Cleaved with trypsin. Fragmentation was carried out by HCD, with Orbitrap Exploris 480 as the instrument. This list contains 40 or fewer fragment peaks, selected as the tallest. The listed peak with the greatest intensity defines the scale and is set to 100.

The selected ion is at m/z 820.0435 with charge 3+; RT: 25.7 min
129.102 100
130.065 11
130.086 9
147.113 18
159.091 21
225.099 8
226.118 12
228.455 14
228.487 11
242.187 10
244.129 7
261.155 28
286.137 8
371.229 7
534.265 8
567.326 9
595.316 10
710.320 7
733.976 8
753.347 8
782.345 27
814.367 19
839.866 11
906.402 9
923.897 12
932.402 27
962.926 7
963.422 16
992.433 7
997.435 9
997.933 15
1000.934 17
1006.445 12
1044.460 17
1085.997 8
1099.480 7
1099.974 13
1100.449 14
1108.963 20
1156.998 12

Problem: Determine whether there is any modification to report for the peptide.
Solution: No modifications to list.

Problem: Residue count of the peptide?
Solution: 20 residues in total.

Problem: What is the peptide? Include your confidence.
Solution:
1) LKESHWEENRNENSGNSWNK (prob. 99%)

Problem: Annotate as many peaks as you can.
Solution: 129.102 = y1-H2O, 261.155 = y2, 782.345 = y19+++, 932.402 = y15++, 159.091 = imm W, 1108.963 = y18++, 814.367 = precursor-NH3+++, 147.113 = y1, 1000.934 = y16++, 1044.460 = y17++, 963.422 = b16++ M+1, 997.933 = b17-NH3++, 1100.449 = y18-NH3++, 1099.974 = y18-H2O++, 923.897 = y15-NH3++, 1006.445 = b17++, 242.187 = b2, 595.316 = b5, 906.402 = y8, 567.326 = a5, 130.086 = y1-NH3, 997.435 = b17-H2O++, 225.099 = internal-SH, 534.265 = y4, 962.926 = b16++, 710.320 = y12++, 244.129 = y2-NH3, 992.433 = y16-NH3++, 371.229 = b3, 1099.480 = b18++